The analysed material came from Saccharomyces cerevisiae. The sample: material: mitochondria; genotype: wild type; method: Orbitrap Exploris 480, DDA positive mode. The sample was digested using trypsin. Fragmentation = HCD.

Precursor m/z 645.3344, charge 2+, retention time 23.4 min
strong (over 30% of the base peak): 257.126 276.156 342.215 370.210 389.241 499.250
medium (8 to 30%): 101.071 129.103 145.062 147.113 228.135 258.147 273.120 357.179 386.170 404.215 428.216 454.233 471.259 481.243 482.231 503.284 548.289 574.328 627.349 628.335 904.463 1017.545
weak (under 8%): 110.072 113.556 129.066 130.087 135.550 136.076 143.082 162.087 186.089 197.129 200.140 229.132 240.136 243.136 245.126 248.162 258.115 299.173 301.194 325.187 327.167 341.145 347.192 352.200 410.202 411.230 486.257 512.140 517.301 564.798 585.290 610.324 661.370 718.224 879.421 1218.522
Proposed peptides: {"SGQINELHYTK": "firm, 99%"}
PTMs: none
Theoretical neutral mass: 1288.6412 Da
Precursor error: +10.1 ppm
Precursor neutral mass: 1288.654 Da
Peptide ends: one end was not made by the enzyme
Stretches of unproven order: S1-G2, N5-E6
Identified fragments:
mz,ion
101.071,Q immonium
110.072,H immonium
129.103,y1-H2O
130.087,y1-NH3
136.076,Y immonium
145.062,b2
147.113,y1
245.126,a3
248.162,y2
273.120,b3
411.230,y3
482.231,b5-H2O
548.289,y4
564.798,y9-NH3++
661.370,y5
879.421,b8
904.463,y7
1017.545,y8